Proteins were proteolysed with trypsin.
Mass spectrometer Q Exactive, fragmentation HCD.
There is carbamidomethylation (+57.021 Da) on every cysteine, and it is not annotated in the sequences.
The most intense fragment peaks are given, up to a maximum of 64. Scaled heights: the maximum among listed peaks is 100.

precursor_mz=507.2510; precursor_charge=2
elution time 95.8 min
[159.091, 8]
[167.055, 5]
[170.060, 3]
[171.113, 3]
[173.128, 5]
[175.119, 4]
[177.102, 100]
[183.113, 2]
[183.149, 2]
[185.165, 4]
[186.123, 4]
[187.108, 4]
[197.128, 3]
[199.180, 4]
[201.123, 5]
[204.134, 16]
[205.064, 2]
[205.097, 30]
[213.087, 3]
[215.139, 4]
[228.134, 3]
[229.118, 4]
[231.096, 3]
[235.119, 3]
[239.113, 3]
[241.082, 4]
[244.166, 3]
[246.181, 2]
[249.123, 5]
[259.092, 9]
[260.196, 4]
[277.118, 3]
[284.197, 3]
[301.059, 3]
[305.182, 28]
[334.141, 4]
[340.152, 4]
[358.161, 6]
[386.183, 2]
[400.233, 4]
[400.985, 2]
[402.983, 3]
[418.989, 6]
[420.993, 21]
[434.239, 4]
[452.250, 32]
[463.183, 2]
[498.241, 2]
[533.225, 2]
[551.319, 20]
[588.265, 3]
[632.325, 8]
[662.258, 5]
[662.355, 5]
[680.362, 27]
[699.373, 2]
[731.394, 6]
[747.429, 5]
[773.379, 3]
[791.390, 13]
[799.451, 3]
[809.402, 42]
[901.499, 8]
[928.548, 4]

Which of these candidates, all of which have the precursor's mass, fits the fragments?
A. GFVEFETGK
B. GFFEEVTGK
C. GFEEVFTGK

C.

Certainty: 99%
What each peak is: a2 (177.102) | y2-H2O (186.123) | y2-NH3 (187.108) | int EV-CO (201.123) | y2 (204.134) | b2 (205.097) | int EV (229.118) | int EE-CO (231.096) | int EE-H2O (241.082) | int FT (249.123) | int EE (259.092) | int FE (277.118) | y3 (305.182) | b3 (334.141) | int EEV-H2O (340.152) | int EEV (358.161) | y4-H2O (434.239) | y4 (452.250) | b4 (463.183) | parent-H2O^2 (498.241) | y5 (551.319) | y6-H2O (662.355) | y6 (680.362) | y7-H2O (791.390) | y7 (809.402)